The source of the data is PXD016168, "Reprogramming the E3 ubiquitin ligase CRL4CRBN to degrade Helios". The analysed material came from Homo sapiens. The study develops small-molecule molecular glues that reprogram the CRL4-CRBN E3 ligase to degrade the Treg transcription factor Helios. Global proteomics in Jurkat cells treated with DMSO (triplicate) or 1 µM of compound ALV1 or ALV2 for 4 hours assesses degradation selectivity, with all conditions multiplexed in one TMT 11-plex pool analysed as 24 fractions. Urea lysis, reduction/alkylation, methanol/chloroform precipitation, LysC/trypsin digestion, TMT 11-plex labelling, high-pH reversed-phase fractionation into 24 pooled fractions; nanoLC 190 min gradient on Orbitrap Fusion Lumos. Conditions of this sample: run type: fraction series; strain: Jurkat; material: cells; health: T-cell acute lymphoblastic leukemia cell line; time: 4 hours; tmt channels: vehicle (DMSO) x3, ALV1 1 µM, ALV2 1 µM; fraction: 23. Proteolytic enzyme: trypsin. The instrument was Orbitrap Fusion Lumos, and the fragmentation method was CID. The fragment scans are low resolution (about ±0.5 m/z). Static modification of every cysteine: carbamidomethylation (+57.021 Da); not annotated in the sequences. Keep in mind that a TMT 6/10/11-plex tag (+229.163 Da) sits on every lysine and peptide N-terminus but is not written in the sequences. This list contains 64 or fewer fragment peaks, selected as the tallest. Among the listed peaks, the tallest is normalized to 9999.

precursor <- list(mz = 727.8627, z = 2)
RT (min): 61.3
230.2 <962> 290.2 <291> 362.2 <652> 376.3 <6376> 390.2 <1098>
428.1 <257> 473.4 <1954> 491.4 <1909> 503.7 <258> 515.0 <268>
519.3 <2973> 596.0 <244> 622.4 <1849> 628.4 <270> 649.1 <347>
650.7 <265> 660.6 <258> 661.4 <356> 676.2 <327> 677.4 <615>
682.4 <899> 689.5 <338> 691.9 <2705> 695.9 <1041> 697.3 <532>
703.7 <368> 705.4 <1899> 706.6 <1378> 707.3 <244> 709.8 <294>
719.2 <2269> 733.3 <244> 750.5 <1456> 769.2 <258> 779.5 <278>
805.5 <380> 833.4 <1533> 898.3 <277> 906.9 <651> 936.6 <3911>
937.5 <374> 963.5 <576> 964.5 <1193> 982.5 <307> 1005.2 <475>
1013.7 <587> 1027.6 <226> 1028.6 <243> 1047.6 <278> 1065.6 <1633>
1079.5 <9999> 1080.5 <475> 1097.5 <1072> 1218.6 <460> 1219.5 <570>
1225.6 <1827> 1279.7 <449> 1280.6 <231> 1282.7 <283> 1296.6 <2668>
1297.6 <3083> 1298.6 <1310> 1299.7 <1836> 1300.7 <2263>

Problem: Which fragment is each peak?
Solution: 1079.5 [b6]; 376.3 [y1]; 936.6 [y5]; 519.3 [b2]; 719.2 [prec-H2O++]; 473.4 [y2-H2O]; 491.4 [y2 or a2]; 705.4 [b3]; 622.4 [y3]; 1065.6 [y6]; 833.4 [b4]; 750.5 [y4]; 964.5 [b5]; 390.2 [b1]; 362.2 [a1]; 677.4 [a3]; 1080.5 [b6 isotope]; 805.5 [a4]; 937.5 [y5 isotope]; 1047.6 [y6-H2O]; 733.3 [y4-NH3]

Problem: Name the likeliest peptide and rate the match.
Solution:
* CEWQMDK - 0.99

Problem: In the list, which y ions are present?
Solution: y1, y3, y4, y5 and y6.

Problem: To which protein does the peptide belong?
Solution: Integrator complex subunit 10 (INTS10, Q9NVR2), residues 270 to 276.

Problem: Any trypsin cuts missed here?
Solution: Missed cleavages: none.